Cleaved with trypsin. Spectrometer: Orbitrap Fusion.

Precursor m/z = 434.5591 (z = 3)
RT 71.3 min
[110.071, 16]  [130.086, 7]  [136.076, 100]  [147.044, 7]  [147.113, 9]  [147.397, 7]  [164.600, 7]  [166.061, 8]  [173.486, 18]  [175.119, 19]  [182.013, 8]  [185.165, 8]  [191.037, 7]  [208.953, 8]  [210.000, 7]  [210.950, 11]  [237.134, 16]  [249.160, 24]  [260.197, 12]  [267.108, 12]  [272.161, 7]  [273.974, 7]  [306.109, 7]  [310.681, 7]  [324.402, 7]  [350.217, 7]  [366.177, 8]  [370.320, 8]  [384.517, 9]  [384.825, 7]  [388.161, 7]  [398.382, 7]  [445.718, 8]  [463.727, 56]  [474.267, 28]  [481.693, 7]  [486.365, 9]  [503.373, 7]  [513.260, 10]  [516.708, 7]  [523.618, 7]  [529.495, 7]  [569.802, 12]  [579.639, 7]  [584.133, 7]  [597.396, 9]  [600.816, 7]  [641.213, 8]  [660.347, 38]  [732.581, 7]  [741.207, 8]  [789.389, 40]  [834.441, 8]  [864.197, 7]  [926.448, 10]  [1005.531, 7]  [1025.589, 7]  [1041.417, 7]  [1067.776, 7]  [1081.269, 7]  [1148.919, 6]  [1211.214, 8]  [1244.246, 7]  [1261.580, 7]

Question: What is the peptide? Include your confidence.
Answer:
* YLVHEWGIER (confidence 99%)

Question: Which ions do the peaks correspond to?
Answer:
  175.12 y1
  474.27 y4
  660.35 y5
  789.39 y6
  926.45 y7
  463.73 y7^2
  513.26 y8^2
  569.80 y9^2
  249.16 a2
  237.13 VH internal
  267.11 HE internal
  350.22 LVH internal
  366.18 VHE internal
  110.07 imm. H
  136.08 imm. Y

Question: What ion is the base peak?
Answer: The peak at m/z 136.076 belongs to imm. Y, i.e. the immonium ion of tyrosine.

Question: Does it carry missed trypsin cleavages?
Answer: Missed cleavages: none.

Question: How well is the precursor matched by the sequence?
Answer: The mass error is -0.7 ppm, as the calculated m/z is 434.5594.

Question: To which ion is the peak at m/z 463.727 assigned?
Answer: m/z 463.727 is labelled y7^2, which refers to the last 7 residues (HEWGIER), charge 2+.